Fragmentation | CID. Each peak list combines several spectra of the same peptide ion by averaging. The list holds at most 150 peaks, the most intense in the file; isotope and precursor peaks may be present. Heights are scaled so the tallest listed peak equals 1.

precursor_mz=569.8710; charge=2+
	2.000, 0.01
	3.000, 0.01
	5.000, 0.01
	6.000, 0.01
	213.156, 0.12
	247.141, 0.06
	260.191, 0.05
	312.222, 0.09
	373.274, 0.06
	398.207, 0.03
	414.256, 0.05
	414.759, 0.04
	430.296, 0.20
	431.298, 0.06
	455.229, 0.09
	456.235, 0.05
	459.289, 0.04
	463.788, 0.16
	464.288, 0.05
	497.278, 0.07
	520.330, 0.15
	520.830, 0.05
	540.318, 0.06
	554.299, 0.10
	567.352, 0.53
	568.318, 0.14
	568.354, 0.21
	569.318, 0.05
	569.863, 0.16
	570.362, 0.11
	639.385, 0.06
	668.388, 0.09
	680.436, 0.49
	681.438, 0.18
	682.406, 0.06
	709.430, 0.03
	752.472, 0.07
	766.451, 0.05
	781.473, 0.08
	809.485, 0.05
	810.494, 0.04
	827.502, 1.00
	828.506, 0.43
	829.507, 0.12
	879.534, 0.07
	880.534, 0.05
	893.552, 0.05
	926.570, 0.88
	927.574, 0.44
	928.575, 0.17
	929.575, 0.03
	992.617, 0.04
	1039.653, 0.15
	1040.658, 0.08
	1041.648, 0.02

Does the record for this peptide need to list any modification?
No modifications to list.

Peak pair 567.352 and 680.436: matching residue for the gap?
That is a gap of 113.084, so it matches leucine or isoleucine (L/I) (residue mass 113.084).

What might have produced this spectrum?
VLVFLHGLLK (confidence 99%)

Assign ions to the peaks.
* 827.502 = y7+
* 926.570 = y8+
* 567.352 = y5+
* 680.436 = y6+
* 927.574 = y8+ isotope
* 828.506 = y7+ isotope
* 568.354 = y5+ isotope
* 430.296 = y4+
* 681.438 = a6+
* 928.575 = y8+ 2nd isotope
* 463.788 = y8++
* 569.863 = p++
* 1039.653 = y9+
* 520.330 = y9++
* 213.156 = b2+
* 829.507 = y7+ 2nd isotope
* 570.362 = p++ isotope
* 312.222 = b3+
* 455.229 = int. FLHG
* 1040.658 = y9+ isotope
* 879.534 = b8+
* 497.278 = int. VFLH
* 247.141 = int. VF
* 373.274 = y3+
* 431.298 = a4+
* 520.830 = y9++ isotope
* 766.451 = b7+
* 464.288 = y8++ isotope
* 880.534 = b8+ isotope
* 414.256 = y7++
* 260.191 = y2+
* 456.235 = int. FLHG isotope
* 414.759 = y7++ isotope
* 459.289 = b4+
* 992.617 = b9+
* 929.575 = y8+ 3rd isotope
* 398.207 = int. FLH
* 709.430 = b6+
* 1041.648 = y9+ 2nd isotope

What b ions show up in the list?
b2, b3, b4, b6, b7, b8 and b9.